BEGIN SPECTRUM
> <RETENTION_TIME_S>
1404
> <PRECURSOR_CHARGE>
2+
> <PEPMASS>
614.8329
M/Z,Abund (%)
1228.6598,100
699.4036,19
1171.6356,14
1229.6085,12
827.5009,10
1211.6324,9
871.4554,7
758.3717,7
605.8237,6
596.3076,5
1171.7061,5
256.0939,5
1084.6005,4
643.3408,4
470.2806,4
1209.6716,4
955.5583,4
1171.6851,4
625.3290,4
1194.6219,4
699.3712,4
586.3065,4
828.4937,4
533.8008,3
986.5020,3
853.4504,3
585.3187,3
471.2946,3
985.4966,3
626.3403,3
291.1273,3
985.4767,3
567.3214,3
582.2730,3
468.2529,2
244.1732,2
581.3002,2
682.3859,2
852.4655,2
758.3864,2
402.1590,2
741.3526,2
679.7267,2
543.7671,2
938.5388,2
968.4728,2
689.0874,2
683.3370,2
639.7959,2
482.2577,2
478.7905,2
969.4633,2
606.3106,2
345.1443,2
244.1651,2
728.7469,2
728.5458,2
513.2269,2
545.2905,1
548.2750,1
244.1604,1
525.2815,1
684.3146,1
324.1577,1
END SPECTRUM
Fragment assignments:
244.17 y2+
256.09 b3-H2O+
402.16 b4+
471.29 y4+
513.23 b5-NH3+
533.80 y9-H2O++
605.82 prec-H2O++
606.31 prec-NH3++
625.33 b6-H2O+
643.34 b6+
682.39 y6-NH3+
699.40 y6+
758.37 b7+
827.50 y7+
853.45 b8-H2O+
871.46 b8+
938.54 y8-NH3+
955.56 y8+
968.47 b9-NH3+
985.50 b9+
986.50 b9+ M+1
1084.60 y9+
1171.64 y10+
1228.66 prec+
Putative peptide: GSEQKLDLNPK (confidence 0.99)
PTMs: none
Monoisotopic mass: 1227.6459 Da
Mass error: +4.3 ppm
Organism: Chryseobacterium nematophagum
Order not shown by the fragments: P10-K11

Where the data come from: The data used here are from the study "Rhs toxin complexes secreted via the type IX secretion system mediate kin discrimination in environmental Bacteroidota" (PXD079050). Sample from Chryseobacterium nematophagum. Recorded for this sample: material: culture supernatant (secreted proteins); time: overnight culture; extract: TCA precipitation. Protease: trypsin. Instrument used: timsTOF HT.